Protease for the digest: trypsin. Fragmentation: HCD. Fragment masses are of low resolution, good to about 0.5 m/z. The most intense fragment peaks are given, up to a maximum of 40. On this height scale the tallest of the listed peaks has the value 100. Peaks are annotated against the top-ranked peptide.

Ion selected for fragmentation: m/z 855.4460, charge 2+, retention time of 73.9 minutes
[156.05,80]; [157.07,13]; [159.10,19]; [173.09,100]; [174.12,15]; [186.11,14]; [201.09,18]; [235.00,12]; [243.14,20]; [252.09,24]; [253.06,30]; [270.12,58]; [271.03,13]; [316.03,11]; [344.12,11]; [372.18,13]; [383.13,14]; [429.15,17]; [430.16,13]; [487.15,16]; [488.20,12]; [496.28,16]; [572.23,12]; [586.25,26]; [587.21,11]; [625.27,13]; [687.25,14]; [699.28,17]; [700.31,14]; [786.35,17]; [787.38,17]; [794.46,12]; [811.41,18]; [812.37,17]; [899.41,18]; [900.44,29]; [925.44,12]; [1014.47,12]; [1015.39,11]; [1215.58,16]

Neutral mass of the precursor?
1708.877 Da, found by subtracting 1.00728 from the m/z and multiplying the difference by 2.

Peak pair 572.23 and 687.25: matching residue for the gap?
Spacing 115.02 -> aspartate (D), residue mass 115.03.

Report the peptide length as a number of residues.
It contains 15 residues.

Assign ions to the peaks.
156.05 [y1 +H] | 270.12 [y2 +N] | 383.13 [y3 +L] | 496.28 [y4 +L] | 625.27 [y5 +E] | 811.41 [y6 +W] | 201.09 [b2 +TV] | 572.23 [b6] | 687.25 [b7 +D] | 344.12 [b7²⁺] | 786.35 [b8 +V] | 899.41 [b9 +I] | 252.09 [y2-H2O] | 253.06 [y2-NH3] | 173.09 [a2] | 159.10 [immonium W]

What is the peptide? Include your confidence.
1. TVGGKEDVIWELLNH [0.99]

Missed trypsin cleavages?
Count: 1. Location: after K5.